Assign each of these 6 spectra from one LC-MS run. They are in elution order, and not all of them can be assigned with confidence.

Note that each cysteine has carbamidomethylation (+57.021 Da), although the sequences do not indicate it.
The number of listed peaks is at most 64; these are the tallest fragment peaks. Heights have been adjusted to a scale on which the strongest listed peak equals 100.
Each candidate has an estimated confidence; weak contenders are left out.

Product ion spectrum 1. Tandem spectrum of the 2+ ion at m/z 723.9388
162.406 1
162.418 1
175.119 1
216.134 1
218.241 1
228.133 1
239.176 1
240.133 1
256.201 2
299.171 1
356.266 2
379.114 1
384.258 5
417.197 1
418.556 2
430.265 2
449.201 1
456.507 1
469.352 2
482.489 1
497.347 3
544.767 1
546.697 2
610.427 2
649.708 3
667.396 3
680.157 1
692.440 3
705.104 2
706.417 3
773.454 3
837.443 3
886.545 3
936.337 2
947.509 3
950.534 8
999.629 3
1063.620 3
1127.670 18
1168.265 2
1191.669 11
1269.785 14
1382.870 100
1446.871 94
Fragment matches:
- 175.119: y1+
- 837.443: y7+
- 950.534: y8+
- 1063.620: y9+
- 1191.669: y11+
- 667.396: y12++
- 256.201: b2+
- 384.258: b4+
- 497.347: b5+
- 610.427: b6+
- 773.454: y7-CH4SO+
- 1127.670: y11-CH4SO+
- 1269.785: y12-CH4SO+
- 239.176: b2-NH3+
- 356.266: a4+
- 469.352: a5+
- 1446.871: prec+
Peptide call: LK(+14.02)GAILTTM(+15.99)LVTR, low

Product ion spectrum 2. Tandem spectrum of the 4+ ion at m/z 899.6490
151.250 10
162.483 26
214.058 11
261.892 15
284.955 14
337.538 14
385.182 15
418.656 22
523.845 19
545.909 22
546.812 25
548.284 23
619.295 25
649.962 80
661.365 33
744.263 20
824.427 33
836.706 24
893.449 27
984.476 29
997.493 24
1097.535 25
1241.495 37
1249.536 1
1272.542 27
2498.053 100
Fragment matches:
- 385.182: y3+
- 619.295: y5+
- 2498.053: y21+
- 1249.536: y21++
- 548.284: b4+
- 661.365: b5+
- 824.427: b6+
- 984.476: b7+
- 1097.535: b8+
Peptide call: RLYDLYCLPQFEEDRGTSSCENNQPHTHQ at M+1, high
Formula: C151H224N46O53S2; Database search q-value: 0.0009

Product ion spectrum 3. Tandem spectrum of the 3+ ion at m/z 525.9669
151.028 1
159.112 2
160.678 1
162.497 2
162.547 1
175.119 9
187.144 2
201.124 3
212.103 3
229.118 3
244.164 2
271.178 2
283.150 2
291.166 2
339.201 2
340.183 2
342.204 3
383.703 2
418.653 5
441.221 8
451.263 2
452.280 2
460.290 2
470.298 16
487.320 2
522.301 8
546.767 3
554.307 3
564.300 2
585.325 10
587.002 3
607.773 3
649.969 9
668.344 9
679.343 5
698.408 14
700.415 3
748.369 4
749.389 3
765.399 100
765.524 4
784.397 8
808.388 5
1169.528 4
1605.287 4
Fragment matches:
- 175.119: y1+
- 554.307: y4+
- 668.344: y5+
- 765.399: y6+
- 229.118: b2+
- 470.298: b4+
- 585.325: b5+
- 698.408: b6+
- 748.369: y6-NH3+
- 339.201: b3-H2O+
- 340.183: b3-NH3+
- 452.280: b4-H2O+
- 201.124: a2+
- 212.103: internal-PN
- 342.204: internal-IDI
Peptide call: DLKIDIIPNVHE(+14.02)R, very low

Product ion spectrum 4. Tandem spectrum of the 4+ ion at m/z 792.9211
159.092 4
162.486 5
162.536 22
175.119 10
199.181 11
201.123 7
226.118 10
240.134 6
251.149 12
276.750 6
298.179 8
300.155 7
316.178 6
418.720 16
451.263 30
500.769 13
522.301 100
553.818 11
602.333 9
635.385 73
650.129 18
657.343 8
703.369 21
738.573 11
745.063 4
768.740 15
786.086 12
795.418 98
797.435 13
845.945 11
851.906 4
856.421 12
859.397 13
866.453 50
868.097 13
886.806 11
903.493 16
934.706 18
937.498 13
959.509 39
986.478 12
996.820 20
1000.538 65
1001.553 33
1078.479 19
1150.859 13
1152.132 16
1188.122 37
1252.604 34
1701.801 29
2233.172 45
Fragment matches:
- 175.119: y1+
- 451.263: y3+
- 522.301: y4+
- 635.385: y5+
- 795.418: y6+
- 866.453: y7+
- 937.498: y8+
- 1252.604: y11+
- 797.435: y21+++
- 553.818: b10++
- 845.945: b15++
- 1152.132: b21++
- 602.333: b11-NH3++
- 251.149: internal-IH
- 300.155: internal-IGE
Peptide call: N(+0.98)SKPIHTTILNPHVHLIGEEAACIAYIR, moderate / NSKPIHTTILN(+0.98)PHVHLIGEEAACIAYIR, very low
The site of the modification is ambiguous.

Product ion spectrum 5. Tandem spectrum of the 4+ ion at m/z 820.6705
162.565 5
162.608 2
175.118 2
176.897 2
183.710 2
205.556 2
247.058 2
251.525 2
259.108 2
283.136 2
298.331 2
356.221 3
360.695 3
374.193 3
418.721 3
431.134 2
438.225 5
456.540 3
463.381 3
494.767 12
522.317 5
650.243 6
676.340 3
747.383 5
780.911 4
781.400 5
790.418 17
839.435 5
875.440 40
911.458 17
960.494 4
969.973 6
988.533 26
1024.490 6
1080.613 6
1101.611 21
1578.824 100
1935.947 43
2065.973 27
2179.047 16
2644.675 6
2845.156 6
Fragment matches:
- 175.118: y1+
- 522.317: y4+
- 839.435: y7+
- 1080.613: y9+
- 1578.824: y14+
- 911.458: y17++
- 2065.973: y19+
- 2179.047: y20+
- 676.340: b5+
- 747.383: b6+
- 374.193: b6++
- 875.440: b7+
- 438.225: b7++
- 988.533: b8+
- 494.767: b8++
- 1101.611: b9+
- 780.911: y14-H2O++
- 781.400: y14-NH3++
- 1024.490: y19-H2O++
- 356.221: internal-LLE
Peptide call: NRYEIAQILLEN(+0.98)GADPNATDKLESTPLHR, low

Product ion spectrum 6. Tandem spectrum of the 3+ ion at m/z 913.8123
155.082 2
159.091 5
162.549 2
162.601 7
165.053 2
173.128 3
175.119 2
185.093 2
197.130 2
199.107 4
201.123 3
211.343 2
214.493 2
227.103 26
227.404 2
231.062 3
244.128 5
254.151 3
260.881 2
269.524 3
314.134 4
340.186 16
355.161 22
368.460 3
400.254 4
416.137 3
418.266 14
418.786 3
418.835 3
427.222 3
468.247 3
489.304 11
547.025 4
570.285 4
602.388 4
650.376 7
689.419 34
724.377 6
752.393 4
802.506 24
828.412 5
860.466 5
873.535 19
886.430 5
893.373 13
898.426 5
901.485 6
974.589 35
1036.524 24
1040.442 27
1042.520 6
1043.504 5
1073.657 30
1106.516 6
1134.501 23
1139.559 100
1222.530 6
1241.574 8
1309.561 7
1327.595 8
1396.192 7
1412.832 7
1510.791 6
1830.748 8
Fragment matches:
- 418.266: y4+
- 489.304: y5+
- 602.388: y6+
- 689.419: y7+
- 802.506: y8+
- 873.535: y9+
- 974.589: y10+
- 1073.657: y11+
- 1412.832: y14+
- 231.062: b2+
- 416.137: b4+
- 893.373: b9+
- 1040.442: b10+
- 1327.595: b13+
- 400.254: y4-H2O+
- 201.123: y4-NH3++
- 185.093: internal-SP
- 199.107: internal-PE-CO
- 227.103: internal-PE
- 314.134: internal-SPE
- 340.186: internal-PEI
- 427.222: internal-SPEI
Peptide call: N(+0.98)DANPATHAFVTSPEIVTALSIAGTLK, high / NDAN(+0.98)PATHAFVTSPEIVTALSIAGTLK, very low
The site of the modification is ambiguous.
Formula: C121H195N31O41; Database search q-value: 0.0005

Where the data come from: The specimen is from Carassius carassius. Experimental condition: material: brain; extract: phosphopeptides (TiO2 enrichment). Enzymatic digestion was performed using trypsin. The mass spectrometer used for acquisition was Q Exactive.